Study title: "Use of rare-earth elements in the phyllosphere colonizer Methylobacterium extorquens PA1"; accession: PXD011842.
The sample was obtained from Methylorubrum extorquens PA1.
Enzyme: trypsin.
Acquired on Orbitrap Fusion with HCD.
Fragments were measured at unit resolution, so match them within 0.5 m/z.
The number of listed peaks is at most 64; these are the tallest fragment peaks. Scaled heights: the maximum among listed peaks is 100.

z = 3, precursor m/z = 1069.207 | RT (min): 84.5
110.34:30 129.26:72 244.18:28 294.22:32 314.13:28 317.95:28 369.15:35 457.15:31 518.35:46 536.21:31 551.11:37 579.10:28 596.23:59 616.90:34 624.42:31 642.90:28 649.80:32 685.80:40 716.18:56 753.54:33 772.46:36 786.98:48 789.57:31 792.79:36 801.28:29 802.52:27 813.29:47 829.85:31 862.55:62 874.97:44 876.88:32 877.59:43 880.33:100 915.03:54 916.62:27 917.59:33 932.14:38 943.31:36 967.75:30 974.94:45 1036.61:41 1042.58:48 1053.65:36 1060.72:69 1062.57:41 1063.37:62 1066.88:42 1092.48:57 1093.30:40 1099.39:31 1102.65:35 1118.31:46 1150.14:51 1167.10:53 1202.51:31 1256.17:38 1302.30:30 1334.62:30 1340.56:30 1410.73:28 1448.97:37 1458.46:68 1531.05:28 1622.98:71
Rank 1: unidentified
Observed mass: 3204.599 Da